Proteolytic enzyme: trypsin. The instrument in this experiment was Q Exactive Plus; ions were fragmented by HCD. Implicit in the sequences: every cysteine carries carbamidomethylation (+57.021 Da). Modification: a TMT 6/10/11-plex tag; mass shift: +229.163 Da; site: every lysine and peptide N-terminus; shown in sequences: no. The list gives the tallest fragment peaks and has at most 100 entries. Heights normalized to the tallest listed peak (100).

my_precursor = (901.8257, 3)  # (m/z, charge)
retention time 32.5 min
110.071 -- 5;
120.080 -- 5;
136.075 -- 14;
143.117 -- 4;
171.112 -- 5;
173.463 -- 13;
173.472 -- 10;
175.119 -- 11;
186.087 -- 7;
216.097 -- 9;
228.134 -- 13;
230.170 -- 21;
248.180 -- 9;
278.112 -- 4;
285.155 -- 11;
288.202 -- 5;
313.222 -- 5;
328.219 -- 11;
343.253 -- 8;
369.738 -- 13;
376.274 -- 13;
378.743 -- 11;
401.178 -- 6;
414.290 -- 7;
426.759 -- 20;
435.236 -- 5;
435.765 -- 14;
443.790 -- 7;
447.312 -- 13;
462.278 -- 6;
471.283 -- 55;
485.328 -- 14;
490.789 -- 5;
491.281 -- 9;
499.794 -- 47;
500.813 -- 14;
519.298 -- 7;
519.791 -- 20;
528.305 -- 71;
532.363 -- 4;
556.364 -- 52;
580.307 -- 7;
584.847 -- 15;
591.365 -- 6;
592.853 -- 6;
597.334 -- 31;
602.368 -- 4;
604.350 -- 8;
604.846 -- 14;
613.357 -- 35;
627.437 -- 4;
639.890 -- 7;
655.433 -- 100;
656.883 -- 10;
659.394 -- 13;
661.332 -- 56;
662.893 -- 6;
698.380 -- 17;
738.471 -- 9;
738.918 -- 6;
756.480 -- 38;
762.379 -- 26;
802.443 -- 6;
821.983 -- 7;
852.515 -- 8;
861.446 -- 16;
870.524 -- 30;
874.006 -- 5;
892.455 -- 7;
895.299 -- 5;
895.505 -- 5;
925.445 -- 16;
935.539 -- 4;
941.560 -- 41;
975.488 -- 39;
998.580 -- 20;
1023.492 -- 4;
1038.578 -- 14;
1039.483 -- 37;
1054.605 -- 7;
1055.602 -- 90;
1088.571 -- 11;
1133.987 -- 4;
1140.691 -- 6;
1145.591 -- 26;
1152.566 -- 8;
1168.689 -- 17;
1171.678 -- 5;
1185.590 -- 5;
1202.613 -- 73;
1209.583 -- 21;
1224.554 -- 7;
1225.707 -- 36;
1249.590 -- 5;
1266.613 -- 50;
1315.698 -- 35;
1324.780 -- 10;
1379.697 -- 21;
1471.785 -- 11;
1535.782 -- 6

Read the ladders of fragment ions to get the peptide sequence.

The neutral mass calculated from the precursor m/z 901.8257 and charge 3+ is 2702.455 Da.

Stepping through the y ions from the C-terminus, beginning from water plus a proton (19.018):
y1 175.119: +156.101 = R
y2 288.202: +113.083 = L/I
y3 435.236: +147.034 = M(+15.99)
y5 661.332: +226.096 = a gap that may be E + P (this step gives no order)
y6 762.379: +101.047 = T
y7 925.445: +163.066 = Y
y8 1039.483: +114.038 = N
y9 1152.566: +113.083 = L/I
y10 1209.583: +57.017 = G
y11 1266.613: +57.030 = G
y12 1379.697: +113.084 = L/I
y? 1535.782: +156.085 = a gap that may be R, or G + V (this step gives no order)
MH+ - last y ion: 1167.68 = a gap, left open

From the N-terminus, the b series, with one proton (1.007) as its origin:
b1 343.253: +342.246 = L/I with the terminal +229.16
b2 414.290: +71.037 = A
b3 485.328: +71.038 = A
b4 556.364: +71.036 = A
b5 655.433: +99.069 = V
b6 756.480: +101.047 = T
b7 870.524: +114.044 = N
b8 941.560: +71.036 = A
b9 998.580: +57.020 = G
b10 1055.602: +57.022 = G
b11 1168.689: +113.087 = L/I
b12 1225.707: +57.018 = G
b13 1324.780: +99.073 = V

These steps get as far as LAAAVTNAGGLGVLGGLNYT(226.096 Da)M(ox)LR, leaving the gaps open. L is written for L/I.

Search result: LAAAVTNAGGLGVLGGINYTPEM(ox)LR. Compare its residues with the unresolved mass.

226.096: PE, 226.095 by calculation
Whole peptide: calculated 2702.463 Da, measured 2702.455.

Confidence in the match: confident, 99%
Peaks accounted for:
* 175.119 = y_1
* 288.202 = y_2
* 435.236 = y_3
* 661.332 = y_5
* 762.379 = y_6
* 925.445 = y_7
* 1039.483 = y_8
* 1152.566 = y_9
* 1209.583 = y_10
* 1266.613 = y_11
* 1379.697 = y_12
* 1535.782 = y_14
* 1145.591 = y_23++
* 343.253 = b_1
* 414.290 = b_2
* 485.328 = b_3
* 556.364 = b_4
* 655.433 = b_5
* 756.480 = b_6
* 870.524 = b_7
* 941.560 = b_8
* 998.580 = b_9
* 1055.602 = b_10
* 1168.689 = b_11
* 1225.707 = b_12
* 1324.780 = b_13
* 597.334 = y_5-CH4SO
* 698.380 = y_6-CH4SO
* 861.446 = y_7-CH4SO
* 975.488 = y_8-CH4SO
* 1088.571 = y_9-CH4SO
* 1202.613 = y_11-CH4SO
* 1249.590 = y_11-NH3
* 1315.698 = y_12-CH4SO
* 1471.785 = y_14-CH4SO
* 738.471 = b_6-H2O
* 852.515 = b_7-H2O
* 1038.578 = b_10-NH3
* 627.437 = a_5
* 1140.691 = a_11
* 143.117 = int(AV-CO)
* 171.112 = int(AV)
* 186.087 = int(NA)
* 216.097 = int(TN)
* 228.134 = int(IN)
* 278.112 = int(NY)
* 285.155 = int(GIN)
* 136.075 = imm. Y
* 230.170 = intact tag